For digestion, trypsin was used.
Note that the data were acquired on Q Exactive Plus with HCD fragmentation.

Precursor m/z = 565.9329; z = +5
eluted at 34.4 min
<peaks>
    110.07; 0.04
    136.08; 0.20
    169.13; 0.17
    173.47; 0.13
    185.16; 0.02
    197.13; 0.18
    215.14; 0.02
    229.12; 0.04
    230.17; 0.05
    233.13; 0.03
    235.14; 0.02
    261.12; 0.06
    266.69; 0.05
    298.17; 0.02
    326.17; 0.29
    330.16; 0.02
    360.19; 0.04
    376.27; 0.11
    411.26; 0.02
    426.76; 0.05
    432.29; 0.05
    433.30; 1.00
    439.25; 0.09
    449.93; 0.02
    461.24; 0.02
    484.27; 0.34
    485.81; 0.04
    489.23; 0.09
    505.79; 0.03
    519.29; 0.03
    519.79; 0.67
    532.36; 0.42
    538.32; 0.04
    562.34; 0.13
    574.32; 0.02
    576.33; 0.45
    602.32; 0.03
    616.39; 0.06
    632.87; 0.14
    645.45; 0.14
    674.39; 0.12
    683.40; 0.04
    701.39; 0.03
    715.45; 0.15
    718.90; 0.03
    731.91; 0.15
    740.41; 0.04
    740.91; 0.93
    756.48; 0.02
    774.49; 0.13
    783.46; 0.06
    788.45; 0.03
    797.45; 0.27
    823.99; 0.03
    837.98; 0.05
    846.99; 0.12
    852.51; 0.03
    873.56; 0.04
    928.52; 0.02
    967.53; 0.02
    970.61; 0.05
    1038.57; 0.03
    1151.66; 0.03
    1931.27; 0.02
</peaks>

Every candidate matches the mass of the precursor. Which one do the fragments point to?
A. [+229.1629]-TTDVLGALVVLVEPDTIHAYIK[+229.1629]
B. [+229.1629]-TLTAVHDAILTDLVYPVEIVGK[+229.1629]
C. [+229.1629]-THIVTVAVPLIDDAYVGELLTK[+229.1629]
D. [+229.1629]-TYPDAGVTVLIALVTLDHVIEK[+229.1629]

B
Matched b and y ions: 2 for A, 25 for B, 2 for C and 1 for D.

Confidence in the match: 0.99
Fragment assignments:
* 433.30 = y2
* 740.91 = b12^2
* 519.79 = b8^2
* 576.33 = b9^2
* 532.36 = y3
* 484.27 = b7^2
* 326.17 = PVE internal
* 797.45 = b13^2
* 136.08 = imm. Y
* 197.13 = PV internal
* 169.13 = PV-28 internal
* 715.45 = b5
* 731.91 = b12-18^2
* 645.45 = y4
* 632.87 = b10^2
* 774.49 = y5
* 562.34 = precursor-18^5
* 674.39 = b11-18^2
* 846.99 = b14^2
* 376.27 = y1
* 439.25 = PVEI internal
* 489.23 = YPVE internal
* 616.39 = b4
* 261.12 = YP internal
* 970.61 = y7
* 426.76 = b6^2
* 266.69 = y3^2
* 230.17 = cleaved tag
* 873.56 = y6
* 683.40 = b11^2
* 110.07 = imm. H
* 229.12 = DL internal
* 360.19 = VYP internal
* 538.32 = PVEIV internal
* 485.81 = y7^2
* 852.51 = b6
* 1151.66 = b9
* 233.13 = YP-28 internal
* 1038.57 = b8
* 788.45 = b13-18^2
* 330.16 = LTD internal
* 928.52 = b15^2
* 756.48 = y5-18
* 967.53 = b7
* 215.14 = LT internal